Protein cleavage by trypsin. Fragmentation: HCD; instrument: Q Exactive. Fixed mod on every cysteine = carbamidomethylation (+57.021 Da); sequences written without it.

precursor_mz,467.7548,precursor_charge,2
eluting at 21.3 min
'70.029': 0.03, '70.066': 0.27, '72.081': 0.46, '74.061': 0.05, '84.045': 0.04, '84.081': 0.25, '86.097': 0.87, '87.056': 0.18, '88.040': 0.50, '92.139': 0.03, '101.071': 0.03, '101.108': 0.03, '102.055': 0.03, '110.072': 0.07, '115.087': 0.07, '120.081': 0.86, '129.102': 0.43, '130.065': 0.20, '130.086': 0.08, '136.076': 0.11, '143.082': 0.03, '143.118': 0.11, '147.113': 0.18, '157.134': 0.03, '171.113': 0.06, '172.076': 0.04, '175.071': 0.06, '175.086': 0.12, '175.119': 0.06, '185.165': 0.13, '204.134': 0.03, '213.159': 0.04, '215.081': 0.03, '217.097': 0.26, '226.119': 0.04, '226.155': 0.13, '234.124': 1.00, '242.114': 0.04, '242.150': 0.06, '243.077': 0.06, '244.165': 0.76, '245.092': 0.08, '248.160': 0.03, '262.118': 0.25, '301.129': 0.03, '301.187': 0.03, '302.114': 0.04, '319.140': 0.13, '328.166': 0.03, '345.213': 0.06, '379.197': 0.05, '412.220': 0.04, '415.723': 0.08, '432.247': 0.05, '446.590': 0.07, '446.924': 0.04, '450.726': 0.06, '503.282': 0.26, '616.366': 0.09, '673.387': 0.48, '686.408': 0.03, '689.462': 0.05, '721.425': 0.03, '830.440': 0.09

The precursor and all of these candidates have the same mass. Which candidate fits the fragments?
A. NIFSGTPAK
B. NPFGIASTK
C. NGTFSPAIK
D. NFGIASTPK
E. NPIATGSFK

The answer is D, NFGIASTPK.

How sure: 99%
Annotation: 70.066 (imm. P), 74.061 (imm. T), 84.081 (imm. K-NH3), 86.097 (imm. L/I), 87.056 (a1), 101.108 (imm. K), 120.081 (imm. F), 129.102 (y1-H2O), 130.086 (y1-NH3), 143.118 (GI-CO internal), 147.113 (y1), 171.113 (GI internal), 226.155 (y2-H2O), 234.124 (a2), 242.150 (GIA internal), 244.165 (y2), 245.092 (b2-NH3), 262.118 (b2), 301.129 (b3-H2O), 302.114 (b3-NH3), 319.140 (b3), 345.213 (y3), 432.247 (y4), 503.282 (y5), 616.366 (y6), 673.387 (y7)